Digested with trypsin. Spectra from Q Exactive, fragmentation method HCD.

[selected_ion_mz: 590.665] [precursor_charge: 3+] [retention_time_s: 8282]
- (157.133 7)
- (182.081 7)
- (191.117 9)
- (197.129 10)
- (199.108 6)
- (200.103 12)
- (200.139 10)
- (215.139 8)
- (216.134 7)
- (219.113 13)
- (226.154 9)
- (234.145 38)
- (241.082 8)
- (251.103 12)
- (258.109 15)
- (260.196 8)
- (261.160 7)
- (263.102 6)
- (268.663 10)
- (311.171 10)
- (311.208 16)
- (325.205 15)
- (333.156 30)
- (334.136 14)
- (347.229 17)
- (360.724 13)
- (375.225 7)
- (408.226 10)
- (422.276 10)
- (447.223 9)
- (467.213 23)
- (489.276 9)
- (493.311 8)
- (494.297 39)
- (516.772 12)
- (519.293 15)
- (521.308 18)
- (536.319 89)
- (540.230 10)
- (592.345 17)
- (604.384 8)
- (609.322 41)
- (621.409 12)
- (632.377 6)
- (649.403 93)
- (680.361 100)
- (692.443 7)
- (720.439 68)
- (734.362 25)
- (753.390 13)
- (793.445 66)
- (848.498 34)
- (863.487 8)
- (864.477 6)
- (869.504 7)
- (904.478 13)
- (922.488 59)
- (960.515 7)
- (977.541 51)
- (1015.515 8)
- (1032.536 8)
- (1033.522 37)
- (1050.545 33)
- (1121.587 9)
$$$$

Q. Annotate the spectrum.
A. 234.145 y2 | 347.229 y3 | 494.297 y4 | 609.322 y5 | 680.361 y6 | 793.445 y7 | 922.488 y8 | 1050.545 y9 | 1121.587 y10 | 226.154 b2 | 422.276 b4 | 536.319 b5 | 268.663 b5++ | 649.403 b6 | 325.205 b6++ | 720.439 b7 | 360.724 b7++ | 848.498 b8 | 977.541 b9 | 489.276 b9++ | 216.134 y2-H2O | 904.478 y8-H2O | 1032.536 y9-H2O | 1033.522 y9-NH3 | 516.772 y9-H2O++ | 519.293 b5-NH3 | 632.377 b6-NH3 | 960.515 b9-NH3 | 621.409 a6 | 692.443 a7 | 197.129 internal PV | 200.103 internal AQ | 258.109 internal QE | 261.160 internal FL | 263.102 internal DF | 311.171 internal PVN | 408.226 internal PPVN | 447.223 internal LADF | 521.308 internal PPVNI | 592.345 internal PPVNIA

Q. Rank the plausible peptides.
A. KPPVNIAQELADFLSK - high, 99%

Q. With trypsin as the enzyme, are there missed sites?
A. Missed cleavages: none.

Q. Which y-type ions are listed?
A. y2, y3, y4, y5, y6, y7, y8, y9 and y10.

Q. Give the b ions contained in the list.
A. b2, b4, b5, b6, b7, b8 and b9.